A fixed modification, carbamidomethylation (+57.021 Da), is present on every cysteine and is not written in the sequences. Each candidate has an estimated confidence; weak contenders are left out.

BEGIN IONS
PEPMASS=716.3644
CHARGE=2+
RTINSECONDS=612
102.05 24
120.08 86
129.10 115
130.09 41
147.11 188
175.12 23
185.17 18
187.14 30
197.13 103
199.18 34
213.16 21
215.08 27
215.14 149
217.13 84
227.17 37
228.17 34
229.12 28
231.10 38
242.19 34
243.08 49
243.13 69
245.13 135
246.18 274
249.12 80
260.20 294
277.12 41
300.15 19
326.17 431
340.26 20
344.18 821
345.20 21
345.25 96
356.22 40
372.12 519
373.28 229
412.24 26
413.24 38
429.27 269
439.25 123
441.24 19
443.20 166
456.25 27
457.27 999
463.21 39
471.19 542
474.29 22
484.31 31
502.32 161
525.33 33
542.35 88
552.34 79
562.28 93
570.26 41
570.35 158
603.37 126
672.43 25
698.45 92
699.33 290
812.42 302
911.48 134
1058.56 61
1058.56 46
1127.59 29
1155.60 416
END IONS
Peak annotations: y1 +R at 175.12, y3 +QC at 463.21, y4 +V at 562.28, y5 +H at 699.33, y6 +L at 812.42, y7 +V at 911.48, y7++ at 456.25, y8 +F at 1058.56, y9 +P at 1155.60, b2 +FE at 277.12, a2 at 249.12, imm. E at 102.05, imm. F at 120.08
Top hit: FEPFVLHVQCR (firm, 99%)
Modified residues: only the fixed ones; Molecular formula: C66H98N18O16S; Monoisotopic mass: 1430.7129 Da; Precursor mass error: +0.9 ppm; Backbone bonds with an ion: 8 of 10; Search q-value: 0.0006; Neutral mass: 1430.714 Da

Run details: Cell line proteomes, likely fractionated for deep coverage and in part stable isotope labelled; LC-MS/MS on Orbitrap Fusion Lumos; reprocessed with MaxQuant. The digestion used trypsin. Tandem mass spectra were obtained on Orbitrap Fusion Lumos.